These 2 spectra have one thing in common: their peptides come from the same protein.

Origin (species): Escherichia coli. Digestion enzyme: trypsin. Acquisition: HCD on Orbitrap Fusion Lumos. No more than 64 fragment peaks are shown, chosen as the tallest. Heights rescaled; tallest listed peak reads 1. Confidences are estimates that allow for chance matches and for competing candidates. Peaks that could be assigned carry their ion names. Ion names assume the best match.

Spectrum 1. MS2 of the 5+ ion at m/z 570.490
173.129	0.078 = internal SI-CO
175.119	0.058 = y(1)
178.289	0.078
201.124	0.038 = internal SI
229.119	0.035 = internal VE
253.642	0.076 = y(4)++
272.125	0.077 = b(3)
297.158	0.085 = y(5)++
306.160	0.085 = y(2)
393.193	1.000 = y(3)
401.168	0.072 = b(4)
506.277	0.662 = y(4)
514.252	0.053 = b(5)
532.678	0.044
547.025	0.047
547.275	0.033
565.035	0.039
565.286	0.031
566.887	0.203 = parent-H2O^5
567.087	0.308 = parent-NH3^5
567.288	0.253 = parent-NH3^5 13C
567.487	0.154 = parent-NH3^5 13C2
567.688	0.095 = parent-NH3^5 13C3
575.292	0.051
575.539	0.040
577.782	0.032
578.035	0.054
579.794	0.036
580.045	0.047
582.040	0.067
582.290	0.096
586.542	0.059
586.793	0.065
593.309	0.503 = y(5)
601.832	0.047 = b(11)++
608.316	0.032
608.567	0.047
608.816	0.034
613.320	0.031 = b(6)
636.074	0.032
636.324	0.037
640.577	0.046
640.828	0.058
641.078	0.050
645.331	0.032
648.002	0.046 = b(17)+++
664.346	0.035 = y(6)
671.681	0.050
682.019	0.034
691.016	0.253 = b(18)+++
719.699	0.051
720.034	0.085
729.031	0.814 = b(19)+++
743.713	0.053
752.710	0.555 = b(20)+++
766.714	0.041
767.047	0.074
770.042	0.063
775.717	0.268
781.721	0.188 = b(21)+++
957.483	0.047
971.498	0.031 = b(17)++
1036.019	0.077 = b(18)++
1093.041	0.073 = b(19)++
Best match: GDVEIVKPQHVIC[+57.0215]HLTDENASISMR (prob. 0.99)

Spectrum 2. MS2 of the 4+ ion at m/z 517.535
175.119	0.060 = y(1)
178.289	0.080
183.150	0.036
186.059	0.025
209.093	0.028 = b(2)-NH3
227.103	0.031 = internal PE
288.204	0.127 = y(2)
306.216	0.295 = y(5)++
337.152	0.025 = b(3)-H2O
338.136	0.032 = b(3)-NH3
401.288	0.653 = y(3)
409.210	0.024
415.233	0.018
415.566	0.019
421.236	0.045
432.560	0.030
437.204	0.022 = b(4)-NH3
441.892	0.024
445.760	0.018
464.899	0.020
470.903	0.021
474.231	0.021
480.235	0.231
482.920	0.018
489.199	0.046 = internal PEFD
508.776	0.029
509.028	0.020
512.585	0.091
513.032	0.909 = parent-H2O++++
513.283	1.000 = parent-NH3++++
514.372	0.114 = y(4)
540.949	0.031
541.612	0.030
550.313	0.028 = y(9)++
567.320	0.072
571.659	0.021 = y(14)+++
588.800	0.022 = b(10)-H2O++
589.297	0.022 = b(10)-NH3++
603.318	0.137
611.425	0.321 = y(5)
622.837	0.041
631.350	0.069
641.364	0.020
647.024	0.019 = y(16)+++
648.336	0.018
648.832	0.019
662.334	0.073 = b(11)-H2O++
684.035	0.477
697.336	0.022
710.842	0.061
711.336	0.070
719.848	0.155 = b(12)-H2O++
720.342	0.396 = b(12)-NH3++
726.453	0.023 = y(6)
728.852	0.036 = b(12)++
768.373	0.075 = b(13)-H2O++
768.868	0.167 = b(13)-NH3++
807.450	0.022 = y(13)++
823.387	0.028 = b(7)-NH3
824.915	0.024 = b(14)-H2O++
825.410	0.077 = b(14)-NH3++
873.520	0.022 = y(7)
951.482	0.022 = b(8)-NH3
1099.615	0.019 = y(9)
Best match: QPEVKEEKPEFDPILLR (prob. 0.99)

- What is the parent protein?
  DNA-directed RNA polymerase subunit alpha (rpoA, P0A7Z6).

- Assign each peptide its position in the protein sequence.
  GDVEIVKPQHVICHLTDENASISMR (119-143), QPEVKEEKPEFDPILLR (239-255).

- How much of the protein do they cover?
  42 of 329 residues; coverage 13%.